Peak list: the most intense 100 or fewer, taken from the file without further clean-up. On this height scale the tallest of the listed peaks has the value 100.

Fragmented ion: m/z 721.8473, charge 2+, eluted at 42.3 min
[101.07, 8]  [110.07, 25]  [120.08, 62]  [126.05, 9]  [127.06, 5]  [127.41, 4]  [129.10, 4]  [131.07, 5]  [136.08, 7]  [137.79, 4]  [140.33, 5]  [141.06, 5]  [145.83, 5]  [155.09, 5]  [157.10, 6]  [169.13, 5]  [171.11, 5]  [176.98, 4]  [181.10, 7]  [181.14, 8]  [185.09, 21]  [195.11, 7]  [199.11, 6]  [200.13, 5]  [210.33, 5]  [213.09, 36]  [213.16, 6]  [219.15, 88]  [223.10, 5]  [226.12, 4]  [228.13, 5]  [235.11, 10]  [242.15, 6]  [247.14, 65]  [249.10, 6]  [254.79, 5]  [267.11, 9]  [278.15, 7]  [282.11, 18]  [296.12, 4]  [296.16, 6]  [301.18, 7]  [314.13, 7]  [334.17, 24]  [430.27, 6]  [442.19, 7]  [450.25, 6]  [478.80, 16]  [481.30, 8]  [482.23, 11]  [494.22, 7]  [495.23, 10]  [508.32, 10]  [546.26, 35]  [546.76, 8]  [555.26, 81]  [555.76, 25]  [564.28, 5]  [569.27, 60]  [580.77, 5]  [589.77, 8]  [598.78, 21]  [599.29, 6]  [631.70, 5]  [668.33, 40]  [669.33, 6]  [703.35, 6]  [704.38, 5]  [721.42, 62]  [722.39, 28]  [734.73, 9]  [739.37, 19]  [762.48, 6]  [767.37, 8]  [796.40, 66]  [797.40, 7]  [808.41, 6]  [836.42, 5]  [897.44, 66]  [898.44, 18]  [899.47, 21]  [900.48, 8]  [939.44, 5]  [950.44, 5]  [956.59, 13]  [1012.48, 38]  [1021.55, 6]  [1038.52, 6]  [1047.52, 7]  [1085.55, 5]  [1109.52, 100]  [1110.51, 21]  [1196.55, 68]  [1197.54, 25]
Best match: VFSPDTGAVSGSYR - near certain
Mods: none
Elemental formula: C63H95N17O22
Calculated mass: 1441.6838 Da
Bonds covered: 9 of 13
Protein match: Alpha-L-iduronidase (IDUA, P35475)
Measured neutral mass: 1441.680 Da
Stretches of unproven order: V1-F2, G11-R14
What each peak is: 120.08 Imm-F; 136.08 Imm-Y; 157.10 int SP-CO; 171.11 int AV; 185.09 int SP; 213.09 int PD; 219.15 a_2; 228.13 int GAV; 235.11 int FS; 247.14 b_2; 296.12 int PDT-H2O; 314.13 int PDT; 334.17 b_3; 442.19 int PDTGA; 482.23 y_4; 546.26 b_5; 555.26 y_11++; 555.76 y_11++ isotope; 569.27 y_5; 589.77 y_12-H2O++; 598.78 y_12++; 668.33 y_6; 669.33 y_6 isotope; 739.37 y_7; 796.40 y_8; 797.40 y_8 isotope; 897.44 y_9; 898.44 y_9 isotope; 1012.48 y_10; 1109.52 y_11; 1196.55 y_12

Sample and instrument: In terms of species, the sample is from Homo sapiens. Recorded for this sample: run type: fraction series; material: primary fibroblasts, quiescent; genotype: mixed 1:1: Atg5 knockout and wild type with vector; method: SILAC 13C6 Arg/Lys heavy (wild type) vs light (Atg5-/-), high-pH fractionation, Q Exactive; silac mix: heavy wild type plus vector, light Atg5-/-; fraction: fraction 4. The data were collected using HCD fragmentation.